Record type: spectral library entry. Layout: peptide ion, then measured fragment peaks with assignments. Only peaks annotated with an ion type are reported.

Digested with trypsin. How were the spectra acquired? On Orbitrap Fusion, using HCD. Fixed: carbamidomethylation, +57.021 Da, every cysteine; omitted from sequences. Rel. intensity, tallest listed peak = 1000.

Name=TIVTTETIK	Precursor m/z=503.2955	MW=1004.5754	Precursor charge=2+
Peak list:
{102.055, 28} [immonium E]
{129.102, 154} [y1-H2O]
{130.087, 43} [y1-NH3]
{147.113, 84} [y1]
{173.129, 40} [int VT-CO]
{183.113, 19} [int VT-H2O]
{185.165, 64} [int IV-CO]
{187.144, 1000} [a2]
{197.129, 35} [b2-H2O]
{201.124, 50} [int VT]
{213.160, 29} [int IV]
{215.139, 275} [b2]
{260.198, 28} [y2]
{314.208, 20} [b3]
{361.246, 42} [y3]
{591.336, 69} [y5]
{627.336, 22} [b6-H2O]
{692.384, 222} [y6]
{773.444, 50} [y7-H2O]
{791.452, 682} [y7]
P(correct): 99%

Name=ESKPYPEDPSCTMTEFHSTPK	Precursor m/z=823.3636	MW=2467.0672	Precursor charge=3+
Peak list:
{185.092, 190} [int PS]
{216.134, 345} [int SK]
{227.103, 188} [int PE]
{233.129, 251} [int PY-CO]
{244.166, 833} [y2]
{261.124, 329} [int PY]
{327.166, 259} [b3-H2O]
{327.203, 179} [y3-H2O]
{342.130, 772} [int PED]
{345.214, 217} [y3]
{432.246, 230} [y4]
{569.304, 214} [y5]
{587.283, 611} [b5-H2O]
{602.246, 559} [int PYPED]
{605.295, 243} [b5]
{716.374, 576} [y6]
{761.836, 512} [y13^2]
{813.380, 198} [b7-H2O]
{817.688, 277} [precursor-NH3^3]
{845.415, 375} [y7]
{928.408, 407} [b8-H2O]
{932.398, 867} [y16^2]
{946.455, 931} [y8]
{1077.508, 1000} [y9]
{1112.497, 218} [b10-H2O]
{1178.552, 580} [y10]
{1338.588, 208} [y11]
{1522.673, 418} [y13]
P(correct): 99%

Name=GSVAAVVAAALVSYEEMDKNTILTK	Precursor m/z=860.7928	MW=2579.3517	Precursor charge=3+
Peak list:
{171.112, 162} [int VA]
{197.127, 226} [int TI-H2O]
{214.117, 140} [int AAA]
{215.138, 168} [int TI]
{226.117, 1000} [b3-H2O]
{242.148, 327} [int VAA]
{244.128, 355} [b3]
{248.159, 373} [y2]
{256.164, 142} [int AAL]
{270.180, 139} [int AVV]
{287.170, 131} [a4]
{297.154, 228} [b4-H2O]
{313.185, 275} [int VAAA]
{315.165, 572} [b4]
{327.201, 232} [int AAAL]
{341.216, 303} [int VAAV]
{355.232, 158} [int AALV]
{358.206, 269} [a5]
{361.242, 431} [y3]
{368.191, 712} [b5-H2O]
{386.201, 624} [b5]
{457.274, 176} [a6]
{467.259, 481} [b6-H2O]
{485.269, 406} [b6]
{786.382, 204} [y13^2]
{817.511, 151} [y7]
{835.915, 151} [y14^2]
{892.457, 128} [y15^2]
{927.974, 201} [y16^2]
{932.535, 161} [y8]
{963.495, 224} [y17^2]
{999.011, 321} [y18^2]
{999.514, 523} [y18^2+i]
{1048.548, 525} [y19^2]
{1063.586, 128} [y9]
{1098.081, 223} [y20^2]
{1133.597, 185} [y21^2]
{1192.618, 175} [y10]
{1321.660, 187} [y11]
{1484.723, 192} [y12]
{1571.757, 446} [y13]
{1670.822, 160} [y14]
P(correct): 99%

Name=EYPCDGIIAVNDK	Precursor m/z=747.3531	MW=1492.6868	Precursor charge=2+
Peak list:
{129.102, 325} [y1-H2O]
{130.086, 158} [y1-NH3]
{136.075, 434} [immonium Y]
{143.117, 92} [int GI-CO]
{147.112, 308} [y1]
{171.112, 152} [int GI]
{185.127, 86} [int IA]
{230.094, 328} [int PC-CO]
{258.089, 479} [int PC]
{262.138, 244} [y2]
{265.117, 1000} [a2]
{275.101, 78} [b2-H2O]
{286.138, 80} [int DGI]
{293.111, 116} [b2]
{333.085, 79} [int CDG]
{359.154, 154} [y3-NH3]
{373.115, 458} [int PCD]
{376.180, 510} [y3]
{430.137, 309} [int PCDG]
{475.248, 289} [y4]
{543.220, 292} [int PCDGI]
{546.285, 510} [y5]
{601.294, 512} [y11^2]
{656.303, 141} [int PCDGII]
{659.368, 483} [y6]
{829.471, 257} [y8]
{944.497, 401} [y9]
{1104.526, 326} [y10]
{1201.578, 297} [y11]
P(correct): 99%

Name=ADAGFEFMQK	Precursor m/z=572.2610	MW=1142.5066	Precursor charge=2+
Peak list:
{120.081, 1000} [immonium F]
{129.103, 638} [y1-H2O]
{130.087, 265} [y1-NH3]
{147.113, 506} [y1]
{159.077, 361} [a2]
{187.072, 488} [b2]
{258.145, 198} [y2-NH3]
{275.172, 173} [y2]
{406.213, 172} [y3]
{553.282, 245} [y4]
{682.327, 363} [y5]
{829.392, 215} [y6]
{886.414, 491} [y7]
{957.451, 335} [y8]
P(correct): 99%